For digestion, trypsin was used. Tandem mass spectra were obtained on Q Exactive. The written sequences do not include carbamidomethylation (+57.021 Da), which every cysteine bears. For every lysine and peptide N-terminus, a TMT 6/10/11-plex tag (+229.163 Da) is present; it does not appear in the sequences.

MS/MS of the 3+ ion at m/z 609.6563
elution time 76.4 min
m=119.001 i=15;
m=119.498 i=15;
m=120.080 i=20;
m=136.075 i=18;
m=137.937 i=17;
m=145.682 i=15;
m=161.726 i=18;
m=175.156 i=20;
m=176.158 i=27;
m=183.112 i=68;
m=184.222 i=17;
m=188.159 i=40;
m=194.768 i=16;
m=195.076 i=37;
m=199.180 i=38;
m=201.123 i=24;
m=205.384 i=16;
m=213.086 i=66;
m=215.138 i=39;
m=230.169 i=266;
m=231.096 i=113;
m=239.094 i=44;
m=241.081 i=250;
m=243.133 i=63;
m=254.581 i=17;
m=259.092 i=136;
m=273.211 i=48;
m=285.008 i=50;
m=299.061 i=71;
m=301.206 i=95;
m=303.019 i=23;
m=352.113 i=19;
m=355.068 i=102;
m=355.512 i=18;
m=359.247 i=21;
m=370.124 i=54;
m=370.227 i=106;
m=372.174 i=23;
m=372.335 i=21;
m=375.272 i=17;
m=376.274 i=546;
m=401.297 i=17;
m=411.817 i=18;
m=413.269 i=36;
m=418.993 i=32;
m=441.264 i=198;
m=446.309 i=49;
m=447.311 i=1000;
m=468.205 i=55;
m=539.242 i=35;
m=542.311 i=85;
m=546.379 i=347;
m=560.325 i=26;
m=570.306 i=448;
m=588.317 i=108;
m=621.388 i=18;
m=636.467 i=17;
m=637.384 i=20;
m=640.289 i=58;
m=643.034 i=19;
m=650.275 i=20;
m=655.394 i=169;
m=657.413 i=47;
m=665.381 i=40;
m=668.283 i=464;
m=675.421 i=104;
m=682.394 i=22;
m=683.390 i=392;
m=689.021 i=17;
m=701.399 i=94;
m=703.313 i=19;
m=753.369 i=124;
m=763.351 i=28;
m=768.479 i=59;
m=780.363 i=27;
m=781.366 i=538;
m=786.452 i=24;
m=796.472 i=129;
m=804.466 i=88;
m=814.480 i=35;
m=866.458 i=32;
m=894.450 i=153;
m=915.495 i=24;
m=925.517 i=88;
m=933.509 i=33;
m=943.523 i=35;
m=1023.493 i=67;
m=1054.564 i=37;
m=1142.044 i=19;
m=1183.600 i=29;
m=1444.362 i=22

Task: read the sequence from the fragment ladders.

The neutral mass of the precursor (m/z 609.6563, 3+) is 1825.947 Da.

In the y series, reading runs from the C-terminus and begins at water plus a proton (19.018):
y1 376.274: +357.256 = K(+229.16)
y2 447.311: +71.037 = A
y3 546.379: +99.068 = V
y4 675.421: +129.042 = E
y5 804.466: +129.045 = E
y6 933.509: +129.043 = E
MH+ exceeds the last y ion by 893.45, corresponding to a gap of unknown composition

Reading the b ions from the N-terminus, with a proton (1.007) as the start:
b1 301.206: +300.199 = A with the terminal +229.16
b2 468.205: +166.999 = S(+79.97)
b3 539.242: +71.037 = A
b4 668.283: +129.041 = E
b5 781.366: +113.083 = L/I
b6 894.450: +113.084 = L/I
b7 1023.493: +129.043 = E

The match is the peptide AS[Phospho]AELIEEEVAK. Its calculated mass is 1825.948 Da. Note that the steps do not separate L from I.

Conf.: near certain
Peaks accounted for: internal EL-CO = 215.14, whole tag = 230.17, internal EE-CO = 231.10, internal EE-H2O = 241.08, internal EL = 243.13, internal EE = 259.09, a1 = 273.21, b1 = 301.21, y1-NH3 = 359.25, b2-H3PO4 = 370.23, internal IEE = 372.17, y1 = 376.27, b3-H3PO4 = 441.26, y2 = 447.31, b2 = 468.21, b3 = 539.24, y3 = 546.38, b4-H3PO4 = 570.31, a4 = 640.29, b4-H2O = 650.28, y4-H2O = 657.41, b4 = 668.28, y4 = 675.42, b5-H3PO4 = 683.39, a5 = 753.37, b5-H2O = 763.35, b5 = 781.37, y5-H2O = 786.45, b6-H3PO4 = 796.47, y5 = 804.47, a6 = 866.46, b6 = 894.45, y6-H2O = 915.50, b7-H3PO4 = 925.52, y6 = 933.51, b7 = 1023.49, b8-H3PO4 = 1054.56, b9-H3PO4 = 1183.60